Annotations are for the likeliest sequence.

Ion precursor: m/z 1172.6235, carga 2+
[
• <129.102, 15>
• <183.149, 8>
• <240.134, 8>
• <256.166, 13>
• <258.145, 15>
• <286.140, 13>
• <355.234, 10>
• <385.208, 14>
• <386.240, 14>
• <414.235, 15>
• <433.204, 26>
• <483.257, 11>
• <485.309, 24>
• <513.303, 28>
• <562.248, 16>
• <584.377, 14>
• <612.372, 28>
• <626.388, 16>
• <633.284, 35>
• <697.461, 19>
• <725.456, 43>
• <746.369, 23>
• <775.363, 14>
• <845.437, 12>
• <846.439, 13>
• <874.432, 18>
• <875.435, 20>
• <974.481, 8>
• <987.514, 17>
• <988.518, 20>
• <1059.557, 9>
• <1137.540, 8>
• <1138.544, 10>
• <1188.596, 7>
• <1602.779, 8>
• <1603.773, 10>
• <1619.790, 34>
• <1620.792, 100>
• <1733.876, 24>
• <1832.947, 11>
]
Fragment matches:
mz,ion
129.102,y1-H2O
240.134,b2-H2O
256.166,internal GVV
258.145,b2
286.140,internal EGV
355.234,internal GVVV
385.208,internal EGVV
386.240,a4
414.235,b4
433.204,y4
483.257,internal PSGLQ
485.309,a5
513.303,b5
562.248,y5
584.377,a6
612.372,b6
633.284,y6
697.461,a7
725.456,b7
746.369,y7
845.437,y8
974.481,y9
1137.540,y10
1138.544,y10 13C
1602.779,y15-NH3
1603.773,y15-NH3 13C
1619.790,y15
Best match: KEGVVVLPSGLQYEVIAEGNDK
Match confidence: high
Could also be: none
Molecular formula: C104H170N26O35
Calculated mass: 2343.2322 Da
Share of listed intensity explained: 63%
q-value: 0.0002
Neutral mass: 2343.232 Da
Residues whose order the peaks leave open: K1-E2, G3-V4, P8-Q12, G19-K22

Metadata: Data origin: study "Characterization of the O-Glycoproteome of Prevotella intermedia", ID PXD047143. The sample was prepared from Prevotella intermedia ATCC 25611 = DSM 20706. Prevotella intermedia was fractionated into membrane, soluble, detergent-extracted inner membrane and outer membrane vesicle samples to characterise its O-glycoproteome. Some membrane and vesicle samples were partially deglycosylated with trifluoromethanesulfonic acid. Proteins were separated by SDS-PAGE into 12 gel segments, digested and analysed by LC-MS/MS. Conditions of this sample: strain: ATCC 25611. enzyme=trypsin. Measured on Orbitrap Fusion Lumos (HCD).